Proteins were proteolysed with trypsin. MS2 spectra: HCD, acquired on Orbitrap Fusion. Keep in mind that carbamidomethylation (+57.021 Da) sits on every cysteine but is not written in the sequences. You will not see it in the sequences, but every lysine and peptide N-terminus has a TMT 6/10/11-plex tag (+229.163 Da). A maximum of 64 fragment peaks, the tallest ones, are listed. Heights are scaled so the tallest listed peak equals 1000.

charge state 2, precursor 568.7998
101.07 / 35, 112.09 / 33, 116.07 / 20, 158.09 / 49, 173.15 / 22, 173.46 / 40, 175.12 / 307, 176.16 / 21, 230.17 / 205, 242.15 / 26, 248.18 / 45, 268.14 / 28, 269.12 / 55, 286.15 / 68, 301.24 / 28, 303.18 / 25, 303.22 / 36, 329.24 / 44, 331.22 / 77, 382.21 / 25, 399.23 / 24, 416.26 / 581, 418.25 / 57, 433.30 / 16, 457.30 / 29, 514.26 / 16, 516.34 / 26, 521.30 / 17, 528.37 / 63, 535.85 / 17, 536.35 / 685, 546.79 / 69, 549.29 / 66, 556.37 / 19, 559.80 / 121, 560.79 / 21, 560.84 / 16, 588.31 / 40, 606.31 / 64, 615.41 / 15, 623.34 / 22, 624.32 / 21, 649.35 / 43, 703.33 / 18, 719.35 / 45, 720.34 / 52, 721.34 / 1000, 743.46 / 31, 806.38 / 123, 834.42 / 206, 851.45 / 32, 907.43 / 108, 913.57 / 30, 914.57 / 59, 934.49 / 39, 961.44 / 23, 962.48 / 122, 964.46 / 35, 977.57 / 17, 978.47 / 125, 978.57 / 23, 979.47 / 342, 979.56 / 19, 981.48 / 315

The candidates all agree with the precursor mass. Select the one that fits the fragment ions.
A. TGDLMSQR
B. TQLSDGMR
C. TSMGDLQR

Selected: C, TSMGDLQR. Totals of matched b and y ions: 6 for A, 4 for B and 13 for C.

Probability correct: 0.99
Marked peaks: y1 (175.12), y2 (303.18), y3 (416.26), y5 (588.31), y6 (719.35), y7 (806.38), b1 (331.22), b2 (418.25), b3 (549.29), b4 (606.31), b5 (721.34), b6 (834.42), b7 (962.48), y1-17 (158.09), y2-17 (286.15), y3-17 (399.23), y4-17 (514.26), b5-18 (703.33), a1 (303.22), a3 (521.30), a7 (934.49), precursor-18(2+) (559.80), internal LQ (242.15), imm(Q) (101.07), imm(R-17) (112.09), whole tag (230.17)